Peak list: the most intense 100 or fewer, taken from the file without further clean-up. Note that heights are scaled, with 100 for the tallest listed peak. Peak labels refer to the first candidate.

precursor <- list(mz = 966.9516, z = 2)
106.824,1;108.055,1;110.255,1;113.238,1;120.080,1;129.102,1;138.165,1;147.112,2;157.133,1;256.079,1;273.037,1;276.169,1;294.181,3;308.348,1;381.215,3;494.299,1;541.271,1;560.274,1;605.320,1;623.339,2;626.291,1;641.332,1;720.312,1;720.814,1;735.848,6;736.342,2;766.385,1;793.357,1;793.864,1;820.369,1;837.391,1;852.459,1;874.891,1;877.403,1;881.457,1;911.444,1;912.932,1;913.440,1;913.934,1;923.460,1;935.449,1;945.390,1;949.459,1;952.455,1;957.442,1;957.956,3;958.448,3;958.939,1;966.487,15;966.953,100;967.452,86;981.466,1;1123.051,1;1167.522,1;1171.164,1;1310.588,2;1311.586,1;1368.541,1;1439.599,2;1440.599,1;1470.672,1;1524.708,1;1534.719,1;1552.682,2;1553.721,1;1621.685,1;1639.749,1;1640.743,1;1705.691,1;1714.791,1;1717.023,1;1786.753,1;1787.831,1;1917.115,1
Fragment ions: imm(F) at 120.080; y1-H2O+ at 129.102; y1+ at 147.112; a2+ at 157.133; y2-H2O+ at 276.169; y2+ at 294.181; y3+ at 381.215; y4+ at 494.299; y5-H2O+ at 605.320; y5+ at 623.339; b12++ at 720.312; b12++ iso1 at 720.814; y12++ at 735.848; b6+ at 766.385; y13++ at 793.357; y13++ iso1 at 793.864; b14++ at 820.369; y14++ at 874.891; b8+ at 952.455; parent-H2O++ at 957.956; parent++ at 966.953; parent++ iso1 at 967.452; y8+ at 981.466; y10+ at 1167.522; b11+ at 1310.588; b11+ iso1 at 1311.586; b12+ at 1439.599; b12+ iso1 at 1440.599; y12+ at 1470.672; a13+ at 1524.708; b13+ at 1552.682; b14-H2O+ at 1621.685; b14+ at 1639.749; b14+ iso1 at 1640.743
Peptide matches: {"ALYDFRGENEDELSFK": 0.99}
PTMs: none; Error: -0.8 ppm; Explained intensity: 84%; Cleavages seen: 10 of 15

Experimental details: Recorded for this sample: run type: standard. MS/MS fragmentation: HCD. The peptides are synthetic standards.